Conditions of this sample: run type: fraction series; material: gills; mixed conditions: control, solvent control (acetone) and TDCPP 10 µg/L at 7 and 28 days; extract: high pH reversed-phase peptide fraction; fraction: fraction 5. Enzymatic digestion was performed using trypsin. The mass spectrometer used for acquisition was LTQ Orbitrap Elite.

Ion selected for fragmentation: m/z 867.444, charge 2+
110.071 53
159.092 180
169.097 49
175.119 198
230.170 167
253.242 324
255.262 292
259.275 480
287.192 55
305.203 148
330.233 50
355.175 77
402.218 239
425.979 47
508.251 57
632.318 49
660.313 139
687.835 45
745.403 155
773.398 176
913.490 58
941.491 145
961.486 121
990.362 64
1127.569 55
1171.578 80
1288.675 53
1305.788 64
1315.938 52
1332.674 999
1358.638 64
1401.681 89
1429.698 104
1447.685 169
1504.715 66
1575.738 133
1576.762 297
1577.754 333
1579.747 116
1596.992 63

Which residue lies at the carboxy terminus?
Arginine, R.

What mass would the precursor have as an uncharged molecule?
1732.873 Da, where the mass equals 2 times (m/z − 1.00728).

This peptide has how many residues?
The peptide is 14 residues long.

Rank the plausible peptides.
[TMT6plex]-GN[Deamidated]GSNLPAWVAFDR
Chance of being right: 99%
Other possibilities: nothing close

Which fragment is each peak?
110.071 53 ?
159.092 180 Imm-W
169.097 49 int. PA
175.119 198 y_1+
230.170 167 intact tag
253.242 324 ?
255.262 292 ?
259.275 480 ?
287.192 55 b_1+
305.203 148 ?
330.233 50 ?
355.175 77 int. PAW
402.218 239 b_2+
425.979 47 ?
508.251 57 y_4+
632.318 49 a_5+
660.313 139 b_5+
687.835 45 ?
745.403 155 a_6+
773.398 176 b_6+
913.490 58 a_8+
941.491 145 b_8+
961.486 121 y_8+
990.362 64 ?
1127.569 55 b_9+
1171.578 80 y_10-NH3+
1288.675 53 ?
1305.788 64 ?
1315.938 52 ?
1332.674 999 y_12+
1358.638 64 ?
1401.681 89 ?
1429.698 104 y_13-H2O+
1447.685 169 y_13+
1504.715 66 ?
1575.738 133 ?
1576.762 297 ?
1577.754 333 ?
1579.747 116 ?
1596.992 63 ?

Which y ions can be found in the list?
y1, y4, y8, y12 and y13.

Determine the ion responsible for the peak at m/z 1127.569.
m/z 1127.569 is b_9+: the first 9 residues (GNGSNLPAW), charge 1+.

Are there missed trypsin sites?
Zero missed sites.